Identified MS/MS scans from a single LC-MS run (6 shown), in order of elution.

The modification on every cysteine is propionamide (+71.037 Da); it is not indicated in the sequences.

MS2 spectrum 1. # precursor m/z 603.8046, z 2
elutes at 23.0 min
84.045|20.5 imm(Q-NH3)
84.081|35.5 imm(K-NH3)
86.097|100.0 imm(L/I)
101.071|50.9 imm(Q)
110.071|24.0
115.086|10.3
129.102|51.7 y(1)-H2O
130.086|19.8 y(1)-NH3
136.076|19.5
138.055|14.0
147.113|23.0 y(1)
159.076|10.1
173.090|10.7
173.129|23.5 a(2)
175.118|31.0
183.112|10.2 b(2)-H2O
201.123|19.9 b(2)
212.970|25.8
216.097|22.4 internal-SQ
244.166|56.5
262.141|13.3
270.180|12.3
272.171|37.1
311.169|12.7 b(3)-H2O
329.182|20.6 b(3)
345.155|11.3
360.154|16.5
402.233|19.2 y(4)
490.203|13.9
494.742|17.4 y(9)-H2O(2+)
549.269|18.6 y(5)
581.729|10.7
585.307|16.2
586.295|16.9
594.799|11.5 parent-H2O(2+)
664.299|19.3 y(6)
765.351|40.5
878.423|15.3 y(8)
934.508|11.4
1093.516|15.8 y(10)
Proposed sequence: ISQLTN[Deamidated]M[Oxidation]GPTK
How sure: confident, 99%
Next best: nothing close

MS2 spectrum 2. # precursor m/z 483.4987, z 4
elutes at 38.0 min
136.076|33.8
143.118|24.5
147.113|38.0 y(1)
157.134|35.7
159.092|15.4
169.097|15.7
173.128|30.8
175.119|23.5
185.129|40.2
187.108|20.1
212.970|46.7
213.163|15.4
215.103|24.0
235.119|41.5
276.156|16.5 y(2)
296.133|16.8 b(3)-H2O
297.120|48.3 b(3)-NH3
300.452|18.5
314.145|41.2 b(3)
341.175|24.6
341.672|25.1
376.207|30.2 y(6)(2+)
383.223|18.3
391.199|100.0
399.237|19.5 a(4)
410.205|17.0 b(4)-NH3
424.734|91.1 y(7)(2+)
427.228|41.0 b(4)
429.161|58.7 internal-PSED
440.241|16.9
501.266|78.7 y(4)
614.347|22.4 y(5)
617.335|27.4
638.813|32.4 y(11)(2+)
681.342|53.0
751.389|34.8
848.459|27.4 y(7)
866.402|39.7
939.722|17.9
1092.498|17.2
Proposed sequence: QGQIINPSEDPHLPQEK picked at isotope +1
How sure: confident, 98%
Next best: nothing close

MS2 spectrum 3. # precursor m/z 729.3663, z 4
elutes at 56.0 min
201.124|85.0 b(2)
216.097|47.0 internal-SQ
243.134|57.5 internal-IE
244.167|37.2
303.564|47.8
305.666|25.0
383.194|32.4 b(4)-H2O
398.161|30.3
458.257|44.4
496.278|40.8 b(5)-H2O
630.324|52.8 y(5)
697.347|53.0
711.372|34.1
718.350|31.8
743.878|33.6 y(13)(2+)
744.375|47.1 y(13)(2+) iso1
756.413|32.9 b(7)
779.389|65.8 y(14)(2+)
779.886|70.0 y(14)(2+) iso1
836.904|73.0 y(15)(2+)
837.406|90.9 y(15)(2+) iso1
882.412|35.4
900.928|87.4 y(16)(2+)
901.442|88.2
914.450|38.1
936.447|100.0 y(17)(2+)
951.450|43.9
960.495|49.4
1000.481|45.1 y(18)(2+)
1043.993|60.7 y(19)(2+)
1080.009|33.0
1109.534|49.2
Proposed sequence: SIEALLEASQAQDAQASRVEADQQQAR picked at isotope +1
How sure: probable, 90%
Next best: nothing close

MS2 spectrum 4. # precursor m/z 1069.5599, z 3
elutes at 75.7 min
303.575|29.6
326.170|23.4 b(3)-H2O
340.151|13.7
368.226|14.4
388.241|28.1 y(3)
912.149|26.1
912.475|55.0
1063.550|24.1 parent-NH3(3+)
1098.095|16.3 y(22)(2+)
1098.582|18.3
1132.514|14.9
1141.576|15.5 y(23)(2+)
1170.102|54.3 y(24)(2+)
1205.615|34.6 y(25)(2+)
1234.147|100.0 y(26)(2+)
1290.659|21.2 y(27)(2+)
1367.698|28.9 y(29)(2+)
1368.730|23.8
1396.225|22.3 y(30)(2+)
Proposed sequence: ETLAGPGLGAGSGAGAVAQLGQVLVQEEAADGRR picked at isotope +1
How sure: probable, 90%
Next best: nothing close

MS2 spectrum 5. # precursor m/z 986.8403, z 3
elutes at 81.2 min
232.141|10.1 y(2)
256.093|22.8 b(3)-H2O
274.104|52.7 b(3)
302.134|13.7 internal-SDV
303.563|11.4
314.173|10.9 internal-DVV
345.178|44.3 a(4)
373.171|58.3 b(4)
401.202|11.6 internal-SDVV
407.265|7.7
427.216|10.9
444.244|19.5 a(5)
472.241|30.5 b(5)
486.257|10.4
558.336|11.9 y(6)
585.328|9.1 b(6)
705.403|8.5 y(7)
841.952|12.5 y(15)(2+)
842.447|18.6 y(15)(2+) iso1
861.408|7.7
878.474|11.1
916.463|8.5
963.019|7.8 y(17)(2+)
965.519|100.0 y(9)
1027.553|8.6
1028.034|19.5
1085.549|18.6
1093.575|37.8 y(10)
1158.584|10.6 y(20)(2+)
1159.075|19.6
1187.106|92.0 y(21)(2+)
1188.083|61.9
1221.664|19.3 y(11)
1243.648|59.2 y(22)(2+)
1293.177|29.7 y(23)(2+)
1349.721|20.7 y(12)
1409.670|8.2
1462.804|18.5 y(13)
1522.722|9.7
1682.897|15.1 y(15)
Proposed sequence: ASDVVLGFDELEGYLQKQPYFGAVVGR picked at isotope +1
How sure: confident, 99%
Next best: nothing close

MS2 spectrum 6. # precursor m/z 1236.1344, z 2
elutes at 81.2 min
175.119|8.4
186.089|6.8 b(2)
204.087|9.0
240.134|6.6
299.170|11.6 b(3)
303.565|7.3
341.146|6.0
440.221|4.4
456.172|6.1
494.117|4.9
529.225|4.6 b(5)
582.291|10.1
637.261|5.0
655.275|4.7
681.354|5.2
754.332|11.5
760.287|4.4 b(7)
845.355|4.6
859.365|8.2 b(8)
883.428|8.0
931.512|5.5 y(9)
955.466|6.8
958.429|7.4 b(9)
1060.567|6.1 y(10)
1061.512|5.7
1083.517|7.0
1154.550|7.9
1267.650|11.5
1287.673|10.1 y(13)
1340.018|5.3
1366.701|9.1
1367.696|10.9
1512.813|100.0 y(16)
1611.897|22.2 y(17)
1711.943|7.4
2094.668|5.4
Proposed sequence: NAIDDGCVVPGAGAVEVAMAEALVK picked at isotope +1
How sure: probable, 90%
Next best: nothing close

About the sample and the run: The origin of the sample is Bos taurus. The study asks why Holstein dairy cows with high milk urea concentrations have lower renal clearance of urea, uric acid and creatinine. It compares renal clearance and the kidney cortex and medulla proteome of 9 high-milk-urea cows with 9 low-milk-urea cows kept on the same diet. Recorded for this sample: strain: German Holstein; material: kidney cortex and medulla; medium: total mixed ration, 15% crude protein. Digestion enzyme: trypsin. Spectra were acquired on Q Exactive HF.